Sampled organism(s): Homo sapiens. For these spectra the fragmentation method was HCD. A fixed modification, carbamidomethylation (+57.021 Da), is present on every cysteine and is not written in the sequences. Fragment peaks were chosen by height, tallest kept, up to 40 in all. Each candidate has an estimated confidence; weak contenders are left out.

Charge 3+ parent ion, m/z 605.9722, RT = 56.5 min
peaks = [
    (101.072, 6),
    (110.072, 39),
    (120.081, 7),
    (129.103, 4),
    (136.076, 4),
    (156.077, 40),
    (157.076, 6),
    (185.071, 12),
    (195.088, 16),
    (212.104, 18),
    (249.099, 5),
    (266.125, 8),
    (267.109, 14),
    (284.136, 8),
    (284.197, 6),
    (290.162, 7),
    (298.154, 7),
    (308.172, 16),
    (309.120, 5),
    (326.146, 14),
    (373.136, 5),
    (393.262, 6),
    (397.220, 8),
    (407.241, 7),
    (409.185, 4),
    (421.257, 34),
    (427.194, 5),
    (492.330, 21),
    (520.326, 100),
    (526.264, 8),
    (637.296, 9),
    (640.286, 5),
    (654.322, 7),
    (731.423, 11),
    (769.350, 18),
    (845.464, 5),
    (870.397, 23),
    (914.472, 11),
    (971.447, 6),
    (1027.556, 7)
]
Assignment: HGLLVPNNTTDQELQH (confidence 99%)
Chemical formula: C77H122N24O27 | Explained intensity: 85% | From protein: Eukaryotic translation initiation factor 6 (EIF6, P56537) | Taxon: Homo sapiens | Neutral mass: 1814.895 Da
Annotated peaks: y1 = 156.077; y2 = 284.136; y3 = 397.220; y4 = 526.264; y5 = 654.322; y6 = 769.350; y7 = 870.397; y8 = 971.447; b2 = 195.088; b3 = 308.172; b4 = 421.257; b5 = 520.326; b7 = 731.423; b8 = 845.464; y2-H2O = 266.125; y2-NH3 = 267.109; y5-NH3 = 637.296; y11-NH3 2+ = 640.286; b3-H2O = 290.162; a4 = 393.262; a5 = 492.330; internal PN = 212.104; internal GLL = 284.197; internal PNN = 326.146; internal DQE = 373.136; internal PNNT = 427.194; Imm-Q = 101.072; Imm-H = 110.072